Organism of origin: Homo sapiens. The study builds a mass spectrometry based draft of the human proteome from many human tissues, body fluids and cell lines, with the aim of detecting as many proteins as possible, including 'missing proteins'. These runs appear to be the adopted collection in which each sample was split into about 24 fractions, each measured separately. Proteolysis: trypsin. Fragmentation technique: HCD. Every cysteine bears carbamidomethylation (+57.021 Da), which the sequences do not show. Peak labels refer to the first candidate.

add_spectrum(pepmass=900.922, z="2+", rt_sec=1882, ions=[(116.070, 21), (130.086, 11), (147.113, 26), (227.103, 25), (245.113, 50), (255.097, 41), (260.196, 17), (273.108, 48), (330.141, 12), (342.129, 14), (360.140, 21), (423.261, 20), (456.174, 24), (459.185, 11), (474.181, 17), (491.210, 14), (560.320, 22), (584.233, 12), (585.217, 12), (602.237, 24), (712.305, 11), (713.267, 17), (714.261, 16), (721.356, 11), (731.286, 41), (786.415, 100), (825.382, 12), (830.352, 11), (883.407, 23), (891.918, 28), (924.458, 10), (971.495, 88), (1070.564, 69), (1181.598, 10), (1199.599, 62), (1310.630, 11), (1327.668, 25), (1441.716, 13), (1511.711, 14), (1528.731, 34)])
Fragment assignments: 147.113: y1, 260.196: y2, 423.261: y3, 560.320: y4, 786.415: y6, 971.495: y8, 1070.564: y9, 1199.599: y10, 1327.668: y11, 1441.716: y12, 721.356: y12^2, 1528.731: y13, 273.108: b2, 360.140: b3, 474.181: b4, 602.237: b5, 731.286: b6, 830.352: b7, 130.086: y1-NH3, 1181.598: y10-H2O, 1310.630: y11-NH3, 1511.711: y13-NH3, 255.097: b2-H2O, 342.129: b3-H2O, 456.174: b4-H2O, 584.233: b5-H2O, 585.217: b5-NH3, 713.267: b6-H2O, 714.261: b6-NH3, 116.070: a1, 245.113: a2, 891.918: p-H2O^2, 227.103: internal-PE, 330.141: internal-SNQ, 459.185: internal-ESNQ
Potential peptides:
1. (ac)-TESNQEVANPEHYIK: 99%
Molecular formula: C77H117N21O29
Calculated mass: 1799.8326 Da
Intensity explained: 93%
Cleavages seen: 11 of 14
Source protein: Eukaryotic translation initiation factor 4E (EIF4E, P06730)
Organism: Homo sapiens
Neutral mass: 1799.829 Da
Stretches of unproven order: T1-E2, A8-N9, P10-E11